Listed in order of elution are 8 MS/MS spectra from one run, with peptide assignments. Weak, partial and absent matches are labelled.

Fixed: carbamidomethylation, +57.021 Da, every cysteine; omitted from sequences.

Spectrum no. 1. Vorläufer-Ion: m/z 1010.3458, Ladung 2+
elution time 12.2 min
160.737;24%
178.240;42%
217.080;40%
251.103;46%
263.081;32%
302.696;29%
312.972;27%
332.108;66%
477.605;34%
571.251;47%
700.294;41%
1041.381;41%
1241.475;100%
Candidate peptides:
1. SEDYDAGGS(ph)QDDEGSHDR 90%
Precursor error: +0.4 ppm; Intensity explained: 59%; Order taken from the database: S1-E2, Y4-D12, G14-R18
Identified fragments: 571.25: y5 | 700.29: y6 | 217.08: b2 | 332.11: b3 | 1041.38: y9-17 | 1241.48: y12-98

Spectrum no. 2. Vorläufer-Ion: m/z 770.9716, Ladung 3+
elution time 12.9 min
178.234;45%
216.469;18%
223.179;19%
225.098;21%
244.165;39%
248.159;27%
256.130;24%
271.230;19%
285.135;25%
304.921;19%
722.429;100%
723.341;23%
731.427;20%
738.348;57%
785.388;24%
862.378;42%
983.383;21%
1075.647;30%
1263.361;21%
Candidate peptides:
1. HFKS(ph)PTKESCS(ph)PSEADDTK 35%
2. HFKS(ph)PTKES(ph)CSPSEADDTK 10%
3. HFKSPTKES(ph)CS(ph)PSEADDTK 5%
These differ only in where the modification sits.
Identified fragments (top candidate): 248.16: y2 | 862.38: y8 | 285.14: b2 | 983.38: b17-98^2

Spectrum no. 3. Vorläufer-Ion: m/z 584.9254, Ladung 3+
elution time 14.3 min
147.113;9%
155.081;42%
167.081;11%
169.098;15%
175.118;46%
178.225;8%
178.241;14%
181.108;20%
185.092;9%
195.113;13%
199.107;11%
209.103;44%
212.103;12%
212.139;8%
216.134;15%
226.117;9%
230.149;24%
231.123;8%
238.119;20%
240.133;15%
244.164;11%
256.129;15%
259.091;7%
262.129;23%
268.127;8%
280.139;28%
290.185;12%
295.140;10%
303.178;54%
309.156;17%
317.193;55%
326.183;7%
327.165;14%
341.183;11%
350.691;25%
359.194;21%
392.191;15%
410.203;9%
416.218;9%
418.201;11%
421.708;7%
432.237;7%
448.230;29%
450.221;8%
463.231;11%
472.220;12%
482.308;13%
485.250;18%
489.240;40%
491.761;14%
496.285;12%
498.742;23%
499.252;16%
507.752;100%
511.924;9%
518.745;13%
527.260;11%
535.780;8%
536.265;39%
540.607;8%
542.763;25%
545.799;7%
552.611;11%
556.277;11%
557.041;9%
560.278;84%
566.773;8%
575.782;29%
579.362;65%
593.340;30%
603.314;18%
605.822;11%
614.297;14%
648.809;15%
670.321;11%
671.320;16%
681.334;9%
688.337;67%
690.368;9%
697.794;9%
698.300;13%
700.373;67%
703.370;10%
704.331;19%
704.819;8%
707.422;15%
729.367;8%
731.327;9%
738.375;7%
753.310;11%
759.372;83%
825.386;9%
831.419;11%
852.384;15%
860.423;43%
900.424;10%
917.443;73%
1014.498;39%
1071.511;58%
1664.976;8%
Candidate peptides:
1. TKEPDSPS(ph)MPGKDQR 85%
2. TKEPDS(ph)PSMPGKDQR 15%
These differ only in where the modification sits.
Precursor error: -0.3 ppm; Intensity explained: 19%; Order taken from the database: T1-K2, P4-S8, G11-K12
Identified fragments (top candidate): 175.12: y1 | 303.18: y2 | 418.20: y3 | 603.31: y5 | 700.37: y6 | 350.69: y6^2 | 831.42: y7 | 416.22: y7^2 | 697.79: y12^2 | 230.15: b2 | 359.19: b3 | 900.42: y8-98 | 499.25: y9-98^2 | 542.76: y10-98^2 | 648.81: y12-98^2 | 753.31: y13-18^2 | 212.14: b2-18 | 341.18: b3-18 | 698.30: y12^2 isotope

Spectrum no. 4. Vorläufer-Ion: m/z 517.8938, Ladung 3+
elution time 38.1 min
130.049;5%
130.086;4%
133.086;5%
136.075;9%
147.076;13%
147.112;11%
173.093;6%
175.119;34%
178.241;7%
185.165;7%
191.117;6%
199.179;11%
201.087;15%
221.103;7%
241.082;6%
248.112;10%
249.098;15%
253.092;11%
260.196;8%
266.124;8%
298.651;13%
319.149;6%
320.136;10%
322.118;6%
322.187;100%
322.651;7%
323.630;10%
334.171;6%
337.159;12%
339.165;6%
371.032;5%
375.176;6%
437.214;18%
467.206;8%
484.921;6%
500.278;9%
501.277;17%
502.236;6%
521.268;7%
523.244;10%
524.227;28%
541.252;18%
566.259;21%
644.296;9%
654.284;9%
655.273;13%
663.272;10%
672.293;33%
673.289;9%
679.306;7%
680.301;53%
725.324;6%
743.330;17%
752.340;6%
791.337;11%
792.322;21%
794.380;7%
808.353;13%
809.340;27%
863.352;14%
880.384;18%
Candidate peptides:
1. QHAFGMAENEDFR 99%
Precursor error: +1.5 ppm; Intensity explained: 69%; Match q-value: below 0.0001; Order taken from the database: Q1-H2, F4-G5
Identified fragments: 175.12: y1 | 322.19: y2 | 437.21: y3 | 566.26: y4 | 680.30: y5 | 809.34: y6 | 880.38: y7 | 266.12: b2 | 337.16: b3 | 541.25: b5 | 672.29: b6 | 743.33: b7 | 663.27: y5-17 | 791.34: y6-18 | 792.32: y6-17 | 863.35: y7-17 | 248.11: b2-18 | 249.10: b2-17 | 319.15: b3-18 | 320.14: b3-17 | 467.21: b4-17 | 523.24: b5-18 | 524.23: b5-17 | 654.28: b6-18 | 655.27: b6-17 | 725.32: b7-18 | 644.30: a6 | 173.09: internal AE-28 | 201.09: internal AE

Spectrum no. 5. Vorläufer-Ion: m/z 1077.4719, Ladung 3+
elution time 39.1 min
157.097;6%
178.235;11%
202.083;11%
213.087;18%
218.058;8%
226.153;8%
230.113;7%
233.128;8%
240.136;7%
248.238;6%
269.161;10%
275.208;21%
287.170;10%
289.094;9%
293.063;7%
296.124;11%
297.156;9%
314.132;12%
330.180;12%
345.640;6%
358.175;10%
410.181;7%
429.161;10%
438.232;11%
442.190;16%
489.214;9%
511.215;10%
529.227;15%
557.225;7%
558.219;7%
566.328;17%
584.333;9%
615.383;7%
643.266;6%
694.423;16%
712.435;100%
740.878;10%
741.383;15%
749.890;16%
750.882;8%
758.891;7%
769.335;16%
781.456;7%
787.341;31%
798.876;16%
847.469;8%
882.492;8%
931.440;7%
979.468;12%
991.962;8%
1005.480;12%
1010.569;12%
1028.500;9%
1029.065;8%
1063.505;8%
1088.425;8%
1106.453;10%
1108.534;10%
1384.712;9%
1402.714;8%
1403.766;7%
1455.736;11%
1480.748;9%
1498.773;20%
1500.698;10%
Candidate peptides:
1. GGSLGCQTETDPDTQSPPYMGATS(ph)PPKDKK 90%
Precursor error: -0.2 ppm; Intensity explained: 48%; Order taken from the database: G1-S3, L4-D11, P12-S16, P17-M20, G21-S24, P26-D28
Identified fragments: 275.21: y2 | 615.38: y5 | 712.44: y6 | 1108.53: y10 | 798.88: y14^2 | 202.08: b3 | 1106.45: b11 | 694.42: y6-18 | 781.46: y7-98 | 882.49: y8-98 | 1010.57: y10-98 | 1498.77: y14-98 | 749.89: y14-98^2 | 297.16: b4-18 | 1088.43: b11-18 | 230.11: internal GAT | 358.18: internal PPY | 429.16: internal TDPD | 438.23: internal PPKD | 442.19: internal PDTQ | 489.21: internal PPYM | 529.23: internal PDTQS | 566.33: internal PPKDK

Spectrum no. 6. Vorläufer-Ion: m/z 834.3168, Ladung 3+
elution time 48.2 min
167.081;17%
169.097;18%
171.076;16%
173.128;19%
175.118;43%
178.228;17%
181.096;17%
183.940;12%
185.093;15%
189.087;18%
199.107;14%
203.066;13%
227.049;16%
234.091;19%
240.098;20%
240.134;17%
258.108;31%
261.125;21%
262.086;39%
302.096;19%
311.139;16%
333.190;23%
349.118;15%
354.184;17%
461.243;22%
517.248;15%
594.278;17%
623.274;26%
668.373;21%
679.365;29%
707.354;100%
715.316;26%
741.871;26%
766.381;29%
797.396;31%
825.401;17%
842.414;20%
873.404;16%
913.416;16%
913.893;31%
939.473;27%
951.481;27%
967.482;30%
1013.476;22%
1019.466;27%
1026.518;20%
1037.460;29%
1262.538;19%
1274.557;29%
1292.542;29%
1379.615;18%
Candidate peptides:
1. TCSLGEDIHAS(ph)DSS(ph)DSAFQSAR 45%
2. TCSLGEDIHAS(ph)DS(ph)SDSAFQSAR 30%
These differ only in where the modification sits.
Identified fragments (top candidate): 175.12: y1 | 333.19: y3 | 461.24: y4 | 679.37: y6 | 766.38: y7 | 262.09: b2 | 349.12: b3 | 1037.46: y10-98 | 234.09: a2 | 302.10: internal GED

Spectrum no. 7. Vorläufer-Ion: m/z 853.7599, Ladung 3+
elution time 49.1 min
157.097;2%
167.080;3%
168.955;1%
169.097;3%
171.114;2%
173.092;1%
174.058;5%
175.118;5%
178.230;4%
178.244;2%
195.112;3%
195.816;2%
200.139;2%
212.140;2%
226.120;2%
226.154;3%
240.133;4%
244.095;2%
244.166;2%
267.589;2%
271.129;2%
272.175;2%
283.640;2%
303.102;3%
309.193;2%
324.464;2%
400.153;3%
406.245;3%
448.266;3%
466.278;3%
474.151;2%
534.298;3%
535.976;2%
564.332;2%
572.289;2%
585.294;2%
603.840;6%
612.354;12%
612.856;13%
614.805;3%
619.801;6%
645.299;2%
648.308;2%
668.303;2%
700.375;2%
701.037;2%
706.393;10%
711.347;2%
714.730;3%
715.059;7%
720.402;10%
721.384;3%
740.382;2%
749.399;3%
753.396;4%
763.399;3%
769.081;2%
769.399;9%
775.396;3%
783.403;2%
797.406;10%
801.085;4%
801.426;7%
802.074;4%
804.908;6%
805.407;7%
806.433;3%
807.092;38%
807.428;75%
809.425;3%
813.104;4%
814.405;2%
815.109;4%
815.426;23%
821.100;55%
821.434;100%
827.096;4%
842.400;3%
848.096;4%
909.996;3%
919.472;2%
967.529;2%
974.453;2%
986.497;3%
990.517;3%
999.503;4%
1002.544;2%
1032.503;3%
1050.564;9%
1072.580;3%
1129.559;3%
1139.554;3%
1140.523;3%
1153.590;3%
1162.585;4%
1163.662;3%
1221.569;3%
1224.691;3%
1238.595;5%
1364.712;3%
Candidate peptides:
1. (ac)-MEPALGSERRS(ph)PPGPGVPRPPPR 85%
Precursor error: +0.1 ppm; Intensity explained: 36%; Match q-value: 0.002; Order taken from the database: A4-R10, P12-R19
Identified fragments: 175.12: y1 | 272.18: y2 | 466.28: y4 | 612.35: y12^2 | 174.06: b1 | 303.10: b2 | 400.15: b3 | 585.29: b10^2 | 448.27: y4-18 | 603.84: y12-17^2 | 1238.60: b11-98 | 619.80: b11-98^2 | 821.10: precursor-98^3 | 848.10: precursor-17^3 | 612.86: y12^2 isotope | 821.43: precursor-98^3 isotope

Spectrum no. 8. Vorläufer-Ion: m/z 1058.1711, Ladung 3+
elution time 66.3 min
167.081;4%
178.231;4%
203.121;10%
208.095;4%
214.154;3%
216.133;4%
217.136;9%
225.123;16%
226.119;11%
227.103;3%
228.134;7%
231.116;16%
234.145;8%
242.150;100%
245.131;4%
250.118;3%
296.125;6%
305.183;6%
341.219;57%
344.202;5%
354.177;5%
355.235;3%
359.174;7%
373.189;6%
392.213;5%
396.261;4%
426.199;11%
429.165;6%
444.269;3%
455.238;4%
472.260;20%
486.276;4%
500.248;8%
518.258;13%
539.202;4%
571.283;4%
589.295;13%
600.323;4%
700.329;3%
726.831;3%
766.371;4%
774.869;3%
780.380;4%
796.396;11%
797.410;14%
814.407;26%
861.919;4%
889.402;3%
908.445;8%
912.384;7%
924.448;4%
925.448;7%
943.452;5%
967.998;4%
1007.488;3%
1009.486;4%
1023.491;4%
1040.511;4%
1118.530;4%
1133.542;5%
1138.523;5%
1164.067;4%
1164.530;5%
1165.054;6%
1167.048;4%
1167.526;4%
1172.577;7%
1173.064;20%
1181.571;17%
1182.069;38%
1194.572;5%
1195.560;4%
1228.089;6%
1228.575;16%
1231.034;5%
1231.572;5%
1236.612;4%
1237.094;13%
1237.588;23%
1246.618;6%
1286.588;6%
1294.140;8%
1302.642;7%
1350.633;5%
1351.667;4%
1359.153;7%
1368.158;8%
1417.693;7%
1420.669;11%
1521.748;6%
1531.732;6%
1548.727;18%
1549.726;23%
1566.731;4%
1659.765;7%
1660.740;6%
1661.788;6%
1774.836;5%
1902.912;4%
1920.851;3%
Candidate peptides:
1. LQVMIQPSEDIVRPENGPEQPQAGS(ph)SASK 85%
Precursor error: +0.2 ppm; Intensity explained: 42%; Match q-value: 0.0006; Order taken from the database: L1-Q2, I5-S8, E9-Q20, P21-S25, S28-K29
Identified fragments: 234.15: y2 | 305.18: y3 | 392.21: y4 | 912.38: y9 | 1138.52: y21^2 | 242.15: b2 | 341.22: b3 | 472.26: b4 | 216.13: y2-18 | 518.26: y6-98 | 589.30: y7-98 | 814.41: y9-98 | 1181.57: y23-98^2 | 225.12: b2-17 | 455.24: b4-17 | 214.15: a2 | 344.20: internal VMI | 354.18: internal QPQ | 359.17: internal QVM | 373.19: internal MIQ | 429.17: internal PSED | 1182.07: y23-98^2 isotope

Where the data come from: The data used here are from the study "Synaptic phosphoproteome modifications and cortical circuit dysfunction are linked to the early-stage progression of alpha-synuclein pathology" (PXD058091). This sample is of Mus musculus origin. Conditions of this sample: strain: C57; material: sensorimotor cortex homogenate; treatment: alpha-synuclein preformed fibrils; time: 3 months post-injection; extract: phosphopeptide enrichment (PolyMAC). For digestion, trypsin was used. For these measurements the instrument was Orbitrap Fusion Lumos and fragmentation was done by HCD.